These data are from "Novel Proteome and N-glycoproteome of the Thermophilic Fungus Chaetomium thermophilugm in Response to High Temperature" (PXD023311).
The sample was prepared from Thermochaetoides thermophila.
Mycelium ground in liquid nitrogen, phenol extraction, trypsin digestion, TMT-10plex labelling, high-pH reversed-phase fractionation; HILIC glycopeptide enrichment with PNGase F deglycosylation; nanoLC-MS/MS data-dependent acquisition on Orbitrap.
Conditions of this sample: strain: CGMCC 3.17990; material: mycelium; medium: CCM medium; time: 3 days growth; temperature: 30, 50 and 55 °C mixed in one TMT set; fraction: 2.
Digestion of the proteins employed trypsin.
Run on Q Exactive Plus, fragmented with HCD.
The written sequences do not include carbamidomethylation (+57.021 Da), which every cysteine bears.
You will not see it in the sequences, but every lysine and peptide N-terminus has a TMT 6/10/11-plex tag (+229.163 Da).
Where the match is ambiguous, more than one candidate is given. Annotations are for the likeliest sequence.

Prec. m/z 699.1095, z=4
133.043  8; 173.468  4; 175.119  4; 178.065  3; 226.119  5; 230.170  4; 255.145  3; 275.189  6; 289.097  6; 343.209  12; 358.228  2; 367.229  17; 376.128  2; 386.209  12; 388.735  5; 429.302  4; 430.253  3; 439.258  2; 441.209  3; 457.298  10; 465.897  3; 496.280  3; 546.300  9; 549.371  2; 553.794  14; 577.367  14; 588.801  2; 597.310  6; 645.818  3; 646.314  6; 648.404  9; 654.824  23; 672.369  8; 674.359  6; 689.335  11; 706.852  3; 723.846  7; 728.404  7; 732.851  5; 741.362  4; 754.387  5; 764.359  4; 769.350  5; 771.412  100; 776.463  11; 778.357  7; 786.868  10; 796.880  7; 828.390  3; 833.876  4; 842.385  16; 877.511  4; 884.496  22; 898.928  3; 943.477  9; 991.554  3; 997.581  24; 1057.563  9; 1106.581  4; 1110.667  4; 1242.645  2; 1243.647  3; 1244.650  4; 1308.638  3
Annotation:
y1 +R 175.119
y5 546.300
y6 +Q 674.359
y7 +P 771.412
y7 2+ 386.209
y8 +I 884.496
y9 +I 997.581
y10 +I 1110.667
b1 +H 367.229
b3 +PI 577.367
b4 +A 648.404
b5 +Q 776.463
b5 2+ 388.735
b6 +T 877.511
b6 2+ 439.258
b7 +N 991.554
b7 2+ 496.280
b8 +D 1106.581
b8 2+ 553.794
b9 2+ +S 597.310
b10 +D 1308.638
b10 2+ 654.824
b12 2+ +SC 778.357
b13 2+ +Q 842.385
b14 2+ +I 898.928
y7-NH3 754.387
b6-H2O 2+ 430.253
b9-NH3 2+ 588.801
b10-H2O 2+ 645.818
b10-NH3 2+ 646.314
b11-H2O 2+ 689.335
b12-H2O 2+ 769.350
b13-NH3 2+ 833.876
a3 549.371
PQ internal 226.119
CQ internal 289.097
SCQ internal 376.128
PQSQ internal 441.209
Imm-C(cam) 133.043
cleaved tag 230.170
Possible peptides:
1. HPIAQTNDSDSCQIIIPQSQVGR (99%)
Elemental formula: C114[13C]4H194N35[15N]O40S; Mass error: +0.4 ppm; Backbone bonds with an ion: 17 of 22; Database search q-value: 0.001; Protein's organism: Chaetomium thermophilum; Measured neutral mass: 2792.409 Da